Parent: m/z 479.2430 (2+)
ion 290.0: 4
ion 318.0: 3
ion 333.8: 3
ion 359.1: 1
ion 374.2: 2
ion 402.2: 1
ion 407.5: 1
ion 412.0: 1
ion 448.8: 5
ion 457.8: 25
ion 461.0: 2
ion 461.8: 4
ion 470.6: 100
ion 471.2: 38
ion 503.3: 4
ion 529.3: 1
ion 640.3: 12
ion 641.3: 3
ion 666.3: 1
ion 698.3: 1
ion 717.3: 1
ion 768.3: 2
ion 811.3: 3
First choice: [Delta:H(2)C(2)]-QYHENIK - 70% or anything else - 30%
Explained peaks:
- y3, 374.2
- y4, 503.3
- y5, 640.3
- b2, 318.0
- b6, 811.3
- a2, 290.0
- precursor-H2O++, 470.6
- precursor-NH3++, 471.2
- y5 isotope, 641.3

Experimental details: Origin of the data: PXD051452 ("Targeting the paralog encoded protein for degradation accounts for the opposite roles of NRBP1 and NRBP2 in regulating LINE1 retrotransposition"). In terms of species, the sample is from Homo sapiens. Recorded for this sample: strain: MCF-7; material: cells; extract: immunoprecipitate, in-gel trypsin digest. Enzyme: trypsin. MS2 resolution: low (0.5 m/z tolerance).